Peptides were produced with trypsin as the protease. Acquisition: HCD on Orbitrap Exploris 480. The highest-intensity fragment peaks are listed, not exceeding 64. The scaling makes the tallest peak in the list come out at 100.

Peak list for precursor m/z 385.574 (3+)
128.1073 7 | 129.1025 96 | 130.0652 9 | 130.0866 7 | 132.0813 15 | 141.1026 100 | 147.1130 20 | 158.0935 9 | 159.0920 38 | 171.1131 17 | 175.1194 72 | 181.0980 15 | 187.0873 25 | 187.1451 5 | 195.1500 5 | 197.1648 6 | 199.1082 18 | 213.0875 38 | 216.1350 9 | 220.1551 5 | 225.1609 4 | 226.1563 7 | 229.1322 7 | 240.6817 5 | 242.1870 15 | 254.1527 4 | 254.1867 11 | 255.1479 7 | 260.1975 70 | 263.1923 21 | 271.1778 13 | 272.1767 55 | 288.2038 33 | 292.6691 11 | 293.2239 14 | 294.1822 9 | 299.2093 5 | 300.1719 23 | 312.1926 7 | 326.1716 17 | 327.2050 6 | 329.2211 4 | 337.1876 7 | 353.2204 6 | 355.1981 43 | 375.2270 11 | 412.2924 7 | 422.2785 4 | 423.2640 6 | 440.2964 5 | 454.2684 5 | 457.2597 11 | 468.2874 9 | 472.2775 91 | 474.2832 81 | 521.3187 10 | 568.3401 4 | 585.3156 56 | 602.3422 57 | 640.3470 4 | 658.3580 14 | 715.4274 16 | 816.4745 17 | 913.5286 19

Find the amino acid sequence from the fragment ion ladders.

The precursor's neutral mass is 1153.700 Da, given m/z 385.574 and charge 3+.

Start at 19.018 (water plus a proton) and follow the y series from the C-terminus:
y1 175.1194: +156.1016 = R
y2 288.2038: +113.0844 = L/I
y3 474.2832: +186.0794 = W
y4 602.3422: +128.0590 = Q
y5 715.4274: +113.0852 = L/I
y6 816.4745: +101.0471 = T
y7 913.5286: +97.0541 = P
What remains between the final y ion and the whole peptide (MH+)? 241.18 = possibly K + L/I

That gives [gap 241.18]PTLQWLR; these steps do not settle the rest. Each L may be isoleucine.

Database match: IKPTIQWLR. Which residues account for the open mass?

241.18 = IK (calculated 241.179)
Calculated mass 1153.697 Da; observed 1153.700 Da.

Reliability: 99%
Matched peaks: y1-NH3 158.0935 | imm W 159.0920 | y1 175.1194 | b2-NH3 225.1609 | y3-NH3++ 229.1322 | b2 242.1870 | y2-NH3 271.1778 | y2 288.2038 | internal PTI-H2O 294.1822 | internal PTI 312.1926 | internal KPT 327.2050 | b4-H2O 422.2785 | b4-NH3 423.2640 | y3 474.2832 | y8++ 521.3187 | y4-NH3 585.3156 | y4 602.3422 | y5 715.4274 | y6 816.4745 | y7 913.5286